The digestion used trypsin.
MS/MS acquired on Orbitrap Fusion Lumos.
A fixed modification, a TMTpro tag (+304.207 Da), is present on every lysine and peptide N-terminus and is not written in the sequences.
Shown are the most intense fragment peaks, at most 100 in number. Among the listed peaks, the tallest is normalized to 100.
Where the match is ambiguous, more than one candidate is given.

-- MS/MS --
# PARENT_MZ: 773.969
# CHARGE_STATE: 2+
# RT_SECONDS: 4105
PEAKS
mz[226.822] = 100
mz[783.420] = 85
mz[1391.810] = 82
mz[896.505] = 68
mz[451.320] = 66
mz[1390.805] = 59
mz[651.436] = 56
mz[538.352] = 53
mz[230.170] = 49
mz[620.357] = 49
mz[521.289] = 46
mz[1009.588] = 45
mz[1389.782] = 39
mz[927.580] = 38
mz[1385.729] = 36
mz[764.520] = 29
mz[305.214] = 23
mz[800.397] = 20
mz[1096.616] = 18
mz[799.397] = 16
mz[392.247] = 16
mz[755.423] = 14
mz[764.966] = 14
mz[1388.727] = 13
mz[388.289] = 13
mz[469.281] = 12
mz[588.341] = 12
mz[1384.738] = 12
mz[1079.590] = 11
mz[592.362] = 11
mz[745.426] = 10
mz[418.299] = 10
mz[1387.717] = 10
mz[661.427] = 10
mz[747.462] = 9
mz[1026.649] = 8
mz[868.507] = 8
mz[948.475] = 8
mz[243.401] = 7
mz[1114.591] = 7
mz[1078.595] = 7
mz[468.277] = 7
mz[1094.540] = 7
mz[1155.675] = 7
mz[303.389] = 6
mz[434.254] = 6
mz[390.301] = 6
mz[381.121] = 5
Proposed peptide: SEVYILSK
Chance of being right: 99%
PTMs: only the fixed ones
Calculated monoisotopic mass: 1545.9263 Da
Share of listed intensity explained: 52%
Bonds covered: 7 of 7
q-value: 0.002
Observed mass: 1545.923 Da
Termini: one end was not made by the enzyme
Order not shown by the fragments: none
Peak identities:
* 783.420 = b4
* 896.505 = b5
* 451.320 = y1
* 651.436 = y3
* 538.352 = y2
* 620.357 = b3
* 521.289 = b2
* 1009.588 = b6
* 927.580 = y5
* 764.520 = y4
* 305.214 = intact tag
* 1096.616 = b7
* 392.247 = b1
* 755.423 = a4
* 764.966 = p-H2O++
* 592.362 = a3
* 1026.649 = y6
* 868.507 = a5